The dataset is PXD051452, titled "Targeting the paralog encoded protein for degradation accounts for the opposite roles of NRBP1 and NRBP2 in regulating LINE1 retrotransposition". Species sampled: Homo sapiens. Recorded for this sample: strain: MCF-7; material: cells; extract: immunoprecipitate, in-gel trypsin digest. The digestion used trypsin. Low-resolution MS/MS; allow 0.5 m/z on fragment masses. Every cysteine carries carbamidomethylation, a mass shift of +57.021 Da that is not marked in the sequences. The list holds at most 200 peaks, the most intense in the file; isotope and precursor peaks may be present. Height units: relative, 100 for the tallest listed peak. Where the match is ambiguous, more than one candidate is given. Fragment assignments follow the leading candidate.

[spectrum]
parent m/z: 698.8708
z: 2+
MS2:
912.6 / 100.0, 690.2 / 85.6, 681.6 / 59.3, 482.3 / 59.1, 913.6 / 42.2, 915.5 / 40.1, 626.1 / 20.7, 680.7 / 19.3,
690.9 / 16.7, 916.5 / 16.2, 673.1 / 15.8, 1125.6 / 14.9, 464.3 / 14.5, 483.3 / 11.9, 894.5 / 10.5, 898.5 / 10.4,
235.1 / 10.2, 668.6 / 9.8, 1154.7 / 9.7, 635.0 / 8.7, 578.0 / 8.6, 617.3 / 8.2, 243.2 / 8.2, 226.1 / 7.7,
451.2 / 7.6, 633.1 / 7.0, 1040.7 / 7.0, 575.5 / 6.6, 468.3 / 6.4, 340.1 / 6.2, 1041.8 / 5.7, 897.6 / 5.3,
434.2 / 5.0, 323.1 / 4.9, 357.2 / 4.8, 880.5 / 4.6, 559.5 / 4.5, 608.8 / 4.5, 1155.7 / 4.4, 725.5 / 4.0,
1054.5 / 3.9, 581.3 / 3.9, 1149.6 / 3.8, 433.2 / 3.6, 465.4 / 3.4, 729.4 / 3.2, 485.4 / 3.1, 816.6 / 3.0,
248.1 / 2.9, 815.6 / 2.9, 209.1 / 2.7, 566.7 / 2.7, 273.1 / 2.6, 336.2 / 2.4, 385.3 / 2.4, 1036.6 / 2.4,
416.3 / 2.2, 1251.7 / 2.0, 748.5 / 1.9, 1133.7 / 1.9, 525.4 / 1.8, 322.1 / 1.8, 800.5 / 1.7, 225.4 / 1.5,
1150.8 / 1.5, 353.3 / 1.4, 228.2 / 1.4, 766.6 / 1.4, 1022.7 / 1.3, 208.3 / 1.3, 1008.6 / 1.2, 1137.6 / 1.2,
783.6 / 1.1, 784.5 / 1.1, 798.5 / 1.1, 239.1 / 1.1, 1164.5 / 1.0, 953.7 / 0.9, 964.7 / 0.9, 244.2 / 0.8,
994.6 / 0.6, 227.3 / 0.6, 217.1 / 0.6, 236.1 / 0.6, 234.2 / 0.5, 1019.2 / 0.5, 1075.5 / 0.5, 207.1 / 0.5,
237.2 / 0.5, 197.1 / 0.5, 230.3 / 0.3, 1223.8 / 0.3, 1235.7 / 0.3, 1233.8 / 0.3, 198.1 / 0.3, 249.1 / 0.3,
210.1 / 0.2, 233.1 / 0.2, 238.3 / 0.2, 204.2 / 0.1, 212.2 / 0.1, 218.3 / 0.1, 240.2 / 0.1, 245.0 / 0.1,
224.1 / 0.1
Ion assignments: 248.1 y2 +TK, 385.3 y3 +H, 482.3 y4 +P, 581.3 y5 +V, 668.6 y6 +S, 912.6 y8 +PF, 1040.7 y9 +K, 1154.7 y10 +N, 578.0 y10²⁺, 243.2 b2 +NQ, 357.2 b3 +N, 485.4 b4 +K, 729.4 b6 +PF, 915.5 b8 +SV, 1149.6 b10 +PH, 626.1 b11²⁺ +T, 464.3 y4-H2O, 894.5 y8-H2O, 226.1 b2-NH3, 340.1 b3-NH3, 468.3 b4-NH3, 897.6 b8-H2O, 898.5 b8-NH3, 690.2 parent-H2O²⁺, 465.4 y4-H2O iso1, 483.3 y4 iso1, 913.6 y8 iso1, 916.5 b8 iso1, 1041.8 y9 iso1, 1150.8 b10 iso1, 1155.7 y10 iso1
Top candidate: NQNKPFSVPHTK (99%)
Modifications: none | Calculated mass: 1395.7259 Da | Matched intensity: 66% | Bonds covered: 9 of 11 | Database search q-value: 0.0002 | Source protein: Transcriptional adapter 3 (TADA3, O75528) | Organism: Homo sapiens | Neutral mass: 1395.727 Da